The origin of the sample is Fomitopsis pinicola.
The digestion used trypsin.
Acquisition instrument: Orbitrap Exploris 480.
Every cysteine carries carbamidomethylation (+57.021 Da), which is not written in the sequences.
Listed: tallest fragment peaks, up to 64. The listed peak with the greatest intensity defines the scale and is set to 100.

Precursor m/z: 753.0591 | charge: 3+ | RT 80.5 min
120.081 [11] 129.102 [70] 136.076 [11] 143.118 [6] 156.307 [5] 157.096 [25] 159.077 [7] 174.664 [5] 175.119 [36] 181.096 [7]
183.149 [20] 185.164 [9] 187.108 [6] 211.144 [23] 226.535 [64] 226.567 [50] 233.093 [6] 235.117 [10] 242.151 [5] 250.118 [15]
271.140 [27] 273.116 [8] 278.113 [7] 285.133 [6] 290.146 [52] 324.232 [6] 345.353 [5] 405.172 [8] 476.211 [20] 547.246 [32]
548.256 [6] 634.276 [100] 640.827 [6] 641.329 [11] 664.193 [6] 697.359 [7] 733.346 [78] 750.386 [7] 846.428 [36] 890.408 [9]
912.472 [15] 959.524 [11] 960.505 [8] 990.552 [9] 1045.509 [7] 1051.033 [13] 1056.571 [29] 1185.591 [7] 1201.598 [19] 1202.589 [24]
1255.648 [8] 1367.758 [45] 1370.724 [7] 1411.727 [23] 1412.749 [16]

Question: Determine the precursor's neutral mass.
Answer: 2256.155 Da. Working: subtract the proton mass 1.00728 from the m/z, then multiply by 3.

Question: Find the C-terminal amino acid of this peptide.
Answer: The residue is arginine (R).

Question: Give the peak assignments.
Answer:
imm. F	120.081
a(2)	129.102
imm. Y	136.076
b(2)	157.096
int SA	159.077
y(1)	175.119
int LP-CO	183.149
int VS	187.108
int LP	211.144
int HP	235.117
int NY-CO	250.118
b(3)	271.140
y(2)-NH3	273.116
int NY	278.113
int FH	285.133
y(2)	290.146
y(3)	405.172
y(4)	476.211
y(5)	547.246
y(6)	634.276
b(12)-H2O²⁺	640.827
b(13)-H2O²⁺	697.359
y(7)	733.346
y(8)	846.428
b(8)	890.408
y(17)²⁺	912.472
y(9)	959.524
y(19)²⁺	1051.033
y(10)	1056.571
b(11)	1201.598
y(13)	1367.758
b(13)	1411.727

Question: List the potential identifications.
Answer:
1. GVNYATFHPTLPLIVSAADDR (confident, 99%)

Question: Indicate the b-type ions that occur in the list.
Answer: b2, b3, b8, b11 and b13.

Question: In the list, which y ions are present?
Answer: y1, y2, y3, y4, y5, y6, y7, y8, y9, y10, y13, y17 and y19.

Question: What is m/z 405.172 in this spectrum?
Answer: m/z: 405.172 | Ion: y(3) | Description: the last 3 residues (DDR), charge 1+

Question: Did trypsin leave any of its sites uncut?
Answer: None were missed.